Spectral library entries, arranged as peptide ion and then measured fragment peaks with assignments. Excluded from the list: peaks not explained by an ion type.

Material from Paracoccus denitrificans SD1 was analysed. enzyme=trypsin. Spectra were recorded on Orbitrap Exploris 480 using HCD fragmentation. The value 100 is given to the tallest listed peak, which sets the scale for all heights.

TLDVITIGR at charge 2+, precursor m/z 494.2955
72.081	8	immonium V
74.061	7	a1
86.097	17	immonium L/I
158.092	1	y1-NH3
175.119	4	y1
187.109	5	int. DV-CO
187.144	100	a2
197.129	1	b2-H2O
215.102	2	int. DV
215.139	26	b2
229.119	2	int. LD
232.140	4	y2
312.154	2	b3-H2O
330.166	25	b3
345.224	3	y3
401.239	3	a4
411.225	2	b4-H2O
429.236	6	b4
446.272	18	y4
524.310	1	b5-H2O
559.356	29	y5
658.425	16	y6
755.436	1	y7-H2O
773.451	67	y7
886.531	2	y8
Estimated confidence: 99%

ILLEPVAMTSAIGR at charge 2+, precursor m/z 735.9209
102.055	4	immonium E
143.118	2	int. VA-CO
157.135	2	int. AI-CO
169.134	8	int. PV-CO
171.113	2	int. VA
175.119	12	y1
185.127	2	int. AI
197.128	8	int. PV
199.180	26	a2
215.139	6	int. LE-CO
227.175	58	b2
232.141	2	y2
243.134	13	int. LE
268.166	2	int. PVA
329.180	2	int. SAIG
340.259	14	b3
356.218	9	int. LLE
441.305	2	a4
469.303	5	b4
501.774	22	y10 2+
503.295	5	y5
604.340	7	y6
614.322	2	y12-NH3 2+
806.419	20	y8
905.481	6	y9
1002.539	100	y10
1131.590	17	y11
1244.668	14	y12
Estimated confidence: 99%

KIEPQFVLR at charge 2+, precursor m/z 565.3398
84.081	92	immonium K-NH3
86.097	40	immonium L/I
101.108	19	a1
120.081	12	immonium F
158.093	5	y1-NH3
175.119	39	y1
214.191	5	a2
224.175	5	b2-H2O
225.160	6	b2-NH3
242.186	8	b2
288.203	12	y2
353.218	13	b3-H2O
354.199	5	b3-NH3
371.228	17	b3
380.230	10	y6 2+
534.338	6	y4
759.451	100	y6
870.478	5	y7-H2O
888.494	73	y7
1001.578	36	y8
Estimated confidence: 99%